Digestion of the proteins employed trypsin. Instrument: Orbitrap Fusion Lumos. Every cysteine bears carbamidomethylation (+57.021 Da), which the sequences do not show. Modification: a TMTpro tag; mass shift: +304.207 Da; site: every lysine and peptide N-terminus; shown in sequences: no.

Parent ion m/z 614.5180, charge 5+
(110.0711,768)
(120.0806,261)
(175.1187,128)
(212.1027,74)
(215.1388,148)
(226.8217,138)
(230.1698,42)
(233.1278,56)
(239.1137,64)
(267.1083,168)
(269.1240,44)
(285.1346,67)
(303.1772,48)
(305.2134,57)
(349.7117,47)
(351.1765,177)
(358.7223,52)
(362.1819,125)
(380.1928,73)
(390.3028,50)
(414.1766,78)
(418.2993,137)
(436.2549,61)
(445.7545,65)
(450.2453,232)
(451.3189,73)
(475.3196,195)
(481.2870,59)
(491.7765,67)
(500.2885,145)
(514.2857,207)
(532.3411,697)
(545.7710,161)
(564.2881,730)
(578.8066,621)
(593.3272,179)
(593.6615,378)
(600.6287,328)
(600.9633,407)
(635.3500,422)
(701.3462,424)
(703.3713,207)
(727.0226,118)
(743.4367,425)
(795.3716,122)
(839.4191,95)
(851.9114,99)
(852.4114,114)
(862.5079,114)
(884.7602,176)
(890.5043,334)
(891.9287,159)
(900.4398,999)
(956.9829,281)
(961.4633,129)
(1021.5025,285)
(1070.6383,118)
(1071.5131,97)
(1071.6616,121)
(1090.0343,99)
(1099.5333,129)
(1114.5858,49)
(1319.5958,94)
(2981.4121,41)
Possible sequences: {"LGGPNFHEIPINRPTCPYHNFQR": "99%"}
Modified residues: only the fixed ones | Elemental formula: C132[13C]7H207N39[15N]2O36S | Monoisotopic mass: 3067.5524 Da | Precursor error: +0.4 ppm | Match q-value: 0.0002 | Order not fixed by the main ion series: P4-N5, N12-R13, P14-C16, P17-Y18
What each peak is:
m/z 175.1187: y1
m/z 303.1772: y2
m/z 450.2453: y3
m/z 564.2881: y4
m/z 701.3462: y5
m/z 351.1765: y5^2
m/z 961.4633: y7
m/z 1319.5958: y10
m/z 795.3716: y12^2
m/z 851.9114: y13^2
m/z 900.4398: y14^2
m/z 600.6287: y14^3
m/z 956.9829: y15^2
m/z 1021.5025: y16^2
m/z 1090.0343: y17^2
m/z 727.0226: y17^3
m/z 418.2993: b1
m/z 475.3196: b2
m/z 532.3411: b3
m/z 743.4367: b5
m/z 890.5043: b6
m/z 514.2857: b7^2
m/z 578.8066: b8^2
m/z 635.3500: b9^2
m/z 703.3713: b16^3
m/z 891.9287: y14-NH3^2
m/z 390.3028: a1
m/z 862.5079: a6
m/z 212.1027: int PN
m/z 239.1137: int HE-CO
m/z 267.1083: int HE
m/z 269.1240: int GPN
m/z 285.1346: int FH
m/z 362.1819: int HEI-H2O
m/z 380.1928: int HEI
m/z 414.1766: int FHE
m/z 481.2870: int PINR
m/z 110.0711: Imm-H
m/z 120.0806: Imm-F
m/z 305.2134: tag ion
m/z 600.9633: y14^3 isotope
m/z 852.4114: y13^2 isotope